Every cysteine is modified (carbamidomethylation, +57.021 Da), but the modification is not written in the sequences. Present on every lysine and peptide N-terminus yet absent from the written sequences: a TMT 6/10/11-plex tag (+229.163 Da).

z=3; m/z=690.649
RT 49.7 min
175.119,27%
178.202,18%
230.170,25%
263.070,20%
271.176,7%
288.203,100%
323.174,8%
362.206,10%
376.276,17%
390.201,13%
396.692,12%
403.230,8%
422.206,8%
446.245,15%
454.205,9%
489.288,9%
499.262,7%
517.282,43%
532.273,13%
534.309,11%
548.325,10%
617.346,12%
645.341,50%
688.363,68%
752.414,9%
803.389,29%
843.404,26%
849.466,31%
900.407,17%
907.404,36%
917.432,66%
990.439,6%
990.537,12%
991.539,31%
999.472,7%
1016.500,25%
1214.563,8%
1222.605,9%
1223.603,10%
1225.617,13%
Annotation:
  175.119 y1
  288.203 y2
  403.230 y3
  532.273 y4
  688.363 y6
  803.389 y7
  917.432 y8
  1016.500 y9
  907.404 b6
  271.176 y2-17
  900.407 y8-17
  999.472 y9-17
  1214.563 y11-64
  990.439 b7-64
  263.070 int. DM[Oxidation]
  230.170 tag ion
Peptide call: EAAQM[Dioxidation]DM[Oxidation]VNDGVEDLR, 0.85; or none of these, 0.15
Modifications: dioxidation on M5 and oxidation on M7
Elemental formula: C79[13C]4H137N22[15N]O34S2
Theoretical neutral mass: 2068.9244 Da
Intensity explained: 54%
Cleavages seen: 9 of 15
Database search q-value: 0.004
Source protein: Glutathione S-transferase P 1 (Gstp1, P19157)
Species: Mus musculus
Residues whose order the peaks leave open: E1-D6, G11-V12

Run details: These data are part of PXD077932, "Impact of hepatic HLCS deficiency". The sample was taken from Mus musculus. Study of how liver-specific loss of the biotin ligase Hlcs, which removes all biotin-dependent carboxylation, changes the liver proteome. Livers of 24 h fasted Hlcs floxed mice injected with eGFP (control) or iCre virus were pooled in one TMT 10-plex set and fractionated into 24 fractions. Proteins were proteolysed with trypsin. Note that the data were acquired on Orbitrap Fusion Lumos with HCD fragmentation.